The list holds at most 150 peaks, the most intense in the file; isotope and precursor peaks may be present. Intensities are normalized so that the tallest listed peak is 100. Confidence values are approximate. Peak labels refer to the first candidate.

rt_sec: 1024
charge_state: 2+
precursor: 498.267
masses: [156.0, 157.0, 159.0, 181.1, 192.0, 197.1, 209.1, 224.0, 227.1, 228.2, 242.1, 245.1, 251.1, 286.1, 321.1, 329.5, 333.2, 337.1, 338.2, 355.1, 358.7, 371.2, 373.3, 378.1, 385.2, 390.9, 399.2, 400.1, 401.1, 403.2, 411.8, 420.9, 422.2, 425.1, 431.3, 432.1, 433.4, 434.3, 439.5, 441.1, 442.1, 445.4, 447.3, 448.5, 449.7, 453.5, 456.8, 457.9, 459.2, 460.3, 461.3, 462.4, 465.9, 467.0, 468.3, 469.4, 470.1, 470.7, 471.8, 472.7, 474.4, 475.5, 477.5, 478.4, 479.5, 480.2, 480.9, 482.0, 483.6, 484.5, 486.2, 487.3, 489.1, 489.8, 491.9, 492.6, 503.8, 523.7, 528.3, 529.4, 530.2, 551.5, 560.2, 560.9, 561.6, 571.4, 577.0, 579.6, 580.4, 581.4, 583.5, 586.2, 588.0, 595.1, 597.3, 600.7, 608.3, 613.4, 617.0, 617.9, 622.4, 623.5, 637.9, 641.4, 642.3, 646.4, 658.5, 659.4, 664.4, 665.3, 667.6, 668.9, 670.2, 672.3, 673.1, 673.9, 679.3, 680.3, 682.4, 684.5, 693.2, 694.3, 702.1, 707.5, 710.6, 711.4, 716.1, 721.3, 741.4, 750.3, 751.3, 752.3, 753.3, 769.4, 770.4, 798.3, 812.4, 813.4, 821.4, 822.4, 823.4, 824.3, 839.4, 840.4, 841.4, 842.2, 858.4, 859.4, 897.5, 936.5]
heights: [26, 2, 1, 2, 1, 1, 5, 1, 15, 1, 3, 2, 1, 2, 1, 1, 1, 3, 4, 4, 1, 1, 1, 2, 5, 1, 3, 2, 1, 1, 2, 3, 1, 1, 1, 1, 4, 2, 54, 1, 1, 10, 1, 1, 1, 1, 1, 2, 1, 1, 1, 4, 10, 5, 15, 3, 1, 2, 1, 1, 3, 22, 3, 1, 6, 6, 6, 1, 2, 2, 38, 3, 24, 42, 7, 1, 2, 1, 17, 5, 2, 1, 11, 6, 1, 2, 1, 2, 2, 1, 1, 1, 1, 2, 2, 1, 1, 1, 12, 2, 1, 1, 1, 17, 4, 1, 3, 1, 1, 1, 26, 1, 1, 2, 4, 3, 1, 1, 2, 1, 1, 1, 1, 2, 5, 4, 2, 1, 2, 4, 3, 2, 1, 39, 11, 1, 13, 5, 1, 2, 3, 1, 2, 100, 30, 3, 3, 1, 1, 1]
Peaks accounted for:
- 156.0: y_1
- 209.1: y_2-H2O
- 227.1: y_2
- 337.1: y_3-H2O
- 338.2: y_3-NH3
- 355.1: y_3
- 399.2: b_3
- 468.3: y_4
- 469.4: y_4 iso1
- 489.1: p-H2O++
- 528.3: b_4
- 529.4: b_4 iso1
- 641.4: b_5
- 642.3: b_5 iso1
- 741.4: a_6
- 769.4: b_6
- 770.4: b_6 iso1
- 812.4: a_7
- 823.4: b_7-NH3
- 824.3: b_7-NH3 iso1
- 840.4: b_7
- 841.4: b_7 iso1
Candidate sequences:
1. REIEIQAH (near certain, 99%)
Molecular formula: C42H70N14O14
Intensity explained: 44%
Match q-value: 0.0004
Specificity: one end was not made by the enzyme

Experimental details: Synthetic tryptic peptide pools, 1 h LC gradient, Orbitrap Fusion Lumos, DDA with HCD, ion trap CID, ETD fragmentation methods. The sample: run type: standard; material: synthetic tryptic peptide pool. Fragmentation mode: CID. Fragment masses are of low resolution, good to about 0.5 m/z. Sample: chemically synthesised peptides.